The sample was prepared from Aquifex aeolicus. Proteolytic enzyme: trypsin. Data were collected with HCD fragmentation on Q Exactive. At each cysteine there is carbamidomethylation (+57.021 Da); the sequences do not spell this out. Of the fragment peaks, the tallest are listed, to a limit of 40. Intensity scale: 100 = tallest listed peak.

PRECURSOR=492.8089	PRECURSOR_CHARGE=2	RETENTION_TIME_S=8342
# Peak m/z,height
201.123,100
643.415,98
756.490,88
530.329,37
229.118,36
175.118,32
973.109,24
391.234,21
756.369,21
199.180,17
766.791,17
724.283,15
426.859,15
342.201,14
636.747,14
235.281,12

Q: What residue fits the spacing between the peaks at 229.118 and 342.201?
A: The spacing of 113.083 matches leucine or isoleucine (L/I), whose residue mass is 113.084.

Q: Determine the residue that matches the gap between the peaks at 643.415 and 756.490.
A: The gap comes to 113.075. The residue that fits is leucine or isoleucine (L/I), residue mass 113.084.

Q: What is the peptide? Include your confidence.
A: DIILELLR
P(correct): 99%

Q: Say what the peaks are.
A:
* 175.118 = y1
* 201.123 = a2
* 229.118 = b2
* 342.201 = b3
* 530.329 = y4
* 643.415 = y5
* 756.490 = y6

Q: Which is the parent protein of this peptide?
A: Aconitate hydratase A (aco, O67656), residues 174 to 181.

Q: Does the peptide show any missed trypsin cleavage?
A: Zero missed sites.

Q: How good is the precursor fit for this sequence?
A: Referenced to the computed m/z of 492.8080, the error is +1.7 ppm.

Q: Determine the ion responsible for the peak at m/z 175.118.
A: That peak, m/z 175.118, is y1: the last residue (R), charge 1+.